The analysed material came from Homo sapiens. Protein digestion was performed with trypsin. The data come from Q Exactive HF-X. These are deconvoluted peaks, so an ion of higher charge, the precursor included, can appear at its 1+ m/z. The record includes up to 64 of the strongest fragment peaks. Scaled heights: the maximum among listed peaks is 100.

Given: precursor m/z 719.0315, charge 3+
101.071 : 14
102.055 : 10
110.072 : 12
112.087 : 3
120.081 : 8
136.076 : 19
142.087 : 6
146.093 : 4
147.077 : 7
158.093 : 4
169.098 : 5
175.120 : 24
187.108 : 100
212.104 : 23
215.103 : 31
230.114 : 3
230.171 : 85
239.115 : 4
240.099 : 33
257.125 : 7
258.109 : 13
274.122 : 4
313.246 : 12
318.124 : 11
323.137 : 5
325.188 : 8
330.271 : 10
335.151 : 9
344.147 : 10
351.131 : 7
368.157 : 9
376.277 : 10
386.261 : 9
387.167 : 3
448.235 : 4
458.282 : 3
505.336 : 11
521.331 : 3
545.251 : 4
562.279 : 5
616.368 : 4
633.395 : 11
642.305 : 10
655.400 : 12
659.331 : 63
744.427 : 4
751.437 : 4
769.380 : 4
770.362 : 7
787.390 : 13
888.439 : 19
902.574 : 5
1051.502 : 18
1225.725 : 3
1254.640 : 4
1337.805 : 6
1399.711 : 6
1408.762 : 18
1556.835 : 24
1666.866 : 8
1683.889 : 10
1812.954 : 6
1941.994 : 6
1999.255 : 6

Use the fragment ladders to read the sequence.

A precursor at m/z 719.0315 with charge 3+ means a neutral mass of 2154.073 Da.

Here is the y series, read from the C-terminus and starting from water plus a proton (19.018):
y1 175.120: +156.102 = R
y2 335.151: +160.031 = C(+57.02)
y3 448.235: +113.084 = L/I
y4 562.279: +114.044 = N
y5 659.331: +97.052 = P
y6 787.390: +128.059 = Q
y7 888.439: +101.049 = T
y8 1051.502: +163.063 = Y
y9 1408.762: +357.260 = K(+229.16)
y11 1683.889: +275.127 = perhaps F + Q (order unknown)
Delta (MH+ - last y): 471.19 = a stretch of undetermined residues

We read the b series from the N-terminus, starting from a proton (1.007):
b2 215.103: +214.096 = perhaps D + V (order unknown)
b3 344.147: +129.044 = E

Joining the ladders at b 344.147 and y 1683.889: 128.05 = Q

Sequence with mass gaps: [214.096 Da]EQ[275.127 Da]K(tmt)YTQPNLC(cam)R. L stands for leucine or isoleucine, which have the same mass.

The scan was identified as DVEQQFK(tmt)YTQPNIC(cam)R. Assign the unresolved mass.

The gap of 214.096 is DV, calculated 214.095.
The gap of 275.127 is QF, calculated 275.127.
Peptide mass: 2154.073 Da (calculated).

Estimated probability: 99%
Peak annotations:
101.071,imm. Q
102.055,imm. E
112.087,imm. R-NH3
120.081,imm. F
136.076,imm. Y
158.093,y(1)-NH3
175.120,y(1)
187.108,a(2)
212.104,internal PN
215.103,b(2)
230.114,internal TQ
230.171,whole tag
240.099,internal EQ-H2O
257.125,internal QQ
258.109,internal EQ
274.122,internal IC(cam)
318.124,y(2)-NH3
325.188,internal PNI
335.151,y(2)
344.147,b(3)
448.235,y(3)
505.336,internal FK(tmt)
521.331,internal K(tmt)Y
545.251,y(4)-NH3
562.279,y(4)
633.395,internal QFK(tmt)
642.305,y(5)-NH3
659.331,y(5)
770.362,y(6)-NH3
787.390,y(6)
888.439,y(7)
1051.502,y(8)
1408.762,y(9)
1666.866,y(11)-NH3
1683.889,y(11)